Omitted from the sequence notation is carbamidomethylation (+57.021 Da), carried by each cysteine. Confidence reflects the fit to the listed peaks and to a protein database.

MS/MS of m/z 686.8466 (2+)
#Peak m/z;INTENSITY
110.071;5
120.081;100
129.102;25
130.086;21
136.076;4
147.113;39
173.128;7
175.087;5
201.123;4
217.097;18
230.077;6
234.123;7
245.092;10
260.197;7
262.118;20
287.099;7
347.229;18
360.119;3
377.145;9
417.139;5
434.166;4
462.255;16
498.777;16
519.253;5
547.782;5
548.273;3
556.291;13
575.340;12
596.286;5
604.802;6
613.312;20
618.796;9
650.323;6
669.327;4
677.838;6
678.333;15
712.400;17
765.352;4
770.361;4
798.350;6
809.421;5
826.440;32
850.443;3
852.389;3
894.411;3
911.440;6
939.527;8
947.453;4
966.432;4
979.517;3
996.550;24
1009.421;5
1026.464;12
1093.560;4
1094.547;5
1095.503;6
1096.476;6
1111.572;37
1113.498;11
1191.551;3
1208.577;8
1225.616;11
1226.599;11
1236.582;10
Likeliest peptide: FNDGLNHLDSLK [high, 99%]
Mass error: +0.3 ppm
Intensity explained: 84%
Bonds covered: 11 of 11
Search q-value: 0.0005
Observed mass: 1371.679 Da
Cleavage: one end was not made by the enzyme
Residues the ladder does not order: none
Assigned peaks: y1 +K (147.113), y2 +L (260.197), y3 +S (347.229), y4 +D (462.255), y5 +L (575.340), y6 +H (712.400), y7 +N (826.440), y8 +L (939.527), y9 +G (996.550), y9^2 (498.777), y10 +D (1111.572), y10^2 (556.291), y11 +N (1225.616), y11^2 (613.312), b2 +FN (262.118), b3 +D (377.145), b4 +G (434.166), b7 +LNH (798.350), b8 +L (911.440), b9 +D (1026.464), b10 +S (1113.498), y1-H2O (129.102), y1-NH3 (130.086), y7-NH3 (809.421), y9-NH3 (979.517), y10-H2O (1093.560), y10-NH3 (1094.547), y10-NH3^2 (547.782), y11-NH3^2 (604.802), b2-NH3 (245.092), b3-NH3 (360.119), b4-NH3 (417.139), b8-NH3 (894.411), b10-NH3 (1096.476), b11-H2O (1208.577), a2 (234.123), a7 (770.361), prec-H2O^2 (677.838), prec-NH3^2 (678.333), internal-SL-CO (173.128), internal-SL (201.123), internal-ND (230.077), internal-NDG (287.099), immonium H (110.071), immonium F (120.081)

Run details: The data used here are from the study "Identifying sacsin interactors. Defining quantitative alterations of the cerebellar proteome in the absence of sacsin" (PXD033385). The study covers Homo sapiens and Mus musculus. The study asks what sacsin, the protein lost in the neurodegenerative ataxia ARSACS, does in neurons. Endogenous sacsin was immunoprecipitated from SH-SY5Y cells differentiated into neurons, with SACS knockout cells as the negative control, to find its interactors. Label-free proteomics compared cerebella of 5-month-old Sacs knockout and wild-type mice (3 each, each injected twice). Experimental condition: strain: C57BL/6; material: cerebellum; genotype: wild type; extract: whole tissue lysate (8 M urea); method: Orbitrap Exploris 480. Digestion: trypsin. Ion dissociation was performed by HCD.